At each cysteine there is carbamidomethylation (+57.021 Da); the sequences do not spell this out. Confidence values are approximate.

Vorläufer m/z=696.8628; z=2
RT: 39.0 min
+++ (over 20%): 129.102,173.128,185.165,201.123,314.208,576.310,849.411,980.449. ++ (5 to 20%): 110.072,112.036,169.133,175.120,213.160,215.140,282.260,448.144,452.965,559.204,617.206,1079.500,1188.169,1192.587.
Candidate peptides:
1. TVLVMGSEGSGISR - fairly high
Mods: none; Formula: C57H101N17O21S; Theoretical neutral mass: 1391.7079 Da; Error: +2.3 ppm; Matched intensity: 82%; Cleavages seen: 6 of 13; Neutral mass: 1391.711 Da
Explained peaks:
  175.120 y1
  576.310 y6
  849.411 y9
  980.449 y10
  1079.500 y11
  1192.587 y12
  201.123 b2
  314.208 b3
  173.128 a2
  185.165 VL-CO internal
  213.160 VL internal

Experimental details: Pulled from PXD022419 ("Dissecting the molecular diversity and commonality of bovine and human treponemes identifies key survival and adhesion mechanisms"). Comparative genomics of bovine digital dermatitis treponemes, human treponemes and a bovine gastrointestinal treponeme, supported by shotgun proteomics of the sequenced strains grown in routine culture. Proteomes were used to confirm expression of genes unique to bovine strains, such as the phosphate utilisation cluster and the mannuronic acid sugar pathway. Experimental condition: organism: Treponema pedis; material: cell pellet. Proteolysis was carried out with trypsin. The data come from Q Exactive.